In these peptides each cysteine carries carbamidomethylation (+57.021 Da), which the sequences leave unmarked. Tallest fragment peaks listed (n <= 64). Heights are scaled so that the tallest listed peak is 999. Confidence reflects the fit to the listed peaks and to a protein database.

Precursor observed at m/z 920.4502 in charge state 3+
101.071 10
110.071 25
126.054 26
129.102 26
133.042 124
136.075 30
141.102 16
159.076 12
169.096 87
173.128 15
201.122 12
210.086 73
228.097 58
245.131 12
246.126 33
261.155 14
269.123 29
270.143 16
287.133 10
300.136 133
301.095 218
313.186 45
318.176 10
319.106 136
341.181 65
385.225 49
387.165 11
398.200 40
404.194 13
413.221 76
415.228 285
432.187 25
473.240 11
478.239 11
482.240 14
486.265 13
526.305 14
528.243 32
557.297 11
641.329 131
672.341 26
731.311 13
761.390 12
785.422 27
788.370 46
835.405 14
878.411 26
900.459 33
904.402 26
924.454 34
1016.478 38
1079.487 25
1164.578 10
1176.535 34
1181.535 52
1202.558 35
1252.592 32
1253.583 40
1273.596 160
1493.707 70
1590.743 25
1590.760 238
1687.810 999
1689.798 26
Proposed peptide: ASCLPAMLLDPPPGSHVIDACAAPGNK - 0.99
Modified residues: only the fixed ones | Chemical formula: C118H191N33O37S3 | Theoretical neutral mass: 2758.3241 Da | Precursor error: +1.7 ppm | Cleavages seen: 14 of 26 | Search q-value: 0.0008 | Source protein: 28S rRNA (cytosine-C(5))-methyltransferase (NSUN5, Q96P11) | Species: Homo sapiens | Residues whose order the peaks leave open: A1-S2, P5-M7, L8-D10, P13-V17, I18-D19, A20-C21, N26-K27
Fragment matches:
y17	1687.810
y4	415.228
y16	1590.760
b3-H2O	301.095
b3	319.106
internal PAM	300.136
internal PAMLLD	641.329
immonium C(cam)	133.042
internal PA	169.096
internal LPAM	413.221
y15	1493.707
y8	788.370
y4-NH3	398.200
y10	1016.478
internal PGN	269.123
y1-H2O	129.102
immonium H	110.071
b4	432.187
internal PA-CO	141.102
y2	261.155
y17-H2O^2+	835.405
internal PAMLL	526.305
a4	404.194
b7	731.311
y5	486.265
b2	159.076
internal ML	245.131
internal PGSHV	478.239
y6	557.297
internal MLLD	473.240
y3	318.176
y23^2+	1164.578

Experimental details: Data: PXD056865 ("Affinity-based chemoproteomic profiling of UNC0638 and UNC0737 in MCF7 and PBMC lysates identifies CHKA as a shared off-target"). Species sampled: Homo sapiens. Affinity-based chemoproteomics was used to find protein targets of the G9a/GLP inhibitor UNC0638 and its inactive control UNC0737. A biotinylated UNC0638 analogue on streptavidin beads enriched binders from MCF7 or PBMC lysates pre-incubated with DMSO, UNC0638 or UNC0737 as competitors. Recorded for this sample: strain: peripheral blood mononuclear cells; material: whole cell lysate; extract: affinity pull-down on immobilised UNC0965 (biotinylated UNC0638). Digestion protease: trypsin. Recorded on Q Exactive. Fragment peaks have been charge-reduced to 1+ wherever their charge could be determined.